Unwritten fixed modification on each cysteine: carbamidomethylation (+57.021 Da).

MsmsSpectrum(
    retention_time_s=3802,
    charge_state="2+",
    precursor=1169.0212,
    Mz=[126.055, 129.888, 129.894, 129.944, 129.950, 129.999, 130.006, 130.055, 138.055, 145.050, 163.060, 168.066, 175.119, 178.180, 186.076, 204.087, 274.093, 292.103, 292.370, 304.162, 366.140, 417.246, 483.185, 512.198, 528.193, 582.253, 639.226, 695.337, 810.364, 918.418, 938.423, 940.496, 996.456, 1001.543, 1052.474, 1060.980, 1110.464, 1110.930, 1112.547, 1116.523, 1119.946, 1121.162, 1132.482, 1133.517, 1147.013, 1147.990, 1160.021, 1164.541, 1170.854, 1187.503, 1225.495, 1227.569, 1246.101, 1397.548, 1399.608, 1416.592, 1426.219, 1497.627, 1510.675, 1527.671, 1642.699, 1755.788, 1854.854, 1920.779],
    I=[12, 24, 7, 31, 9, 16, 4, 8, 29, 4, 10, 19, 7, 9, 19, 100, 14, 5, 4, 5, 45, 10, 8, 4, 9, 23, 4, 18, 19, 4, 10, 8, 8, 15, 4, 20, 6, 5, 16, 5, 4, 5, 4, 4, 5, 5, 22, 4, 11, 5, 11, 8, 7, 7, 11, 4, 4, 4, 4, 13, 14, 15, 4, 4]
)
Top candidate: TDEHVIDQGDDGDNFYVIER
Probability correct: 0.99
Formula: C99H145N27O39
Calculated mass: 2336.0193 Da
Mass error: +3.7 ppm
Explained intensity: 36%
From protein: cAMP-dependent protein kinase type II-alpha regulatory subunit (Prkar2a, P12367)
Organism: Mus musculus
Measured neutral mass: 2336.028 Da
Peaks accounted for: y1 at 175.119 | y2 at 304.162 | y3 at 417.246 | b4 at 483.185 | b5 at 582.253 | b6 at 695.337 | b7 at 810.364 | b8 at 938.423 | y7 at 940.496 | y17 2+ at 996.456 | y18-NH3 2+ at 1052.474 | y18 2+ at 1060.980 | b10 at 1110.464 | y9 at 1112.547 | prec-H2O 2+ at 1160.021 | b11 at 1225.495 | y10 at 1227.569 | b13 at 1397.548 | y12 at 1399.608 | y13 at 1527.671 | y14 at 1642.699 | y15 at 1755.788 | y16 at 1854.854 | b17 at 1920.779

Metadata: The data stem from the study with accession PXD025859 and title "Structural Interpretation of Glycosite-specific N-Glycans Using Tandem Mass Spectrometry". Sample details: organism: Mus musculus; material: brain; treatment: untreated; extract: MAX glycopeptide enrichment. Proteolytic enzyme: trypsin. For these measurements the instrument was Orbitrap Fusion Lumos and fragmentation was done by HCD.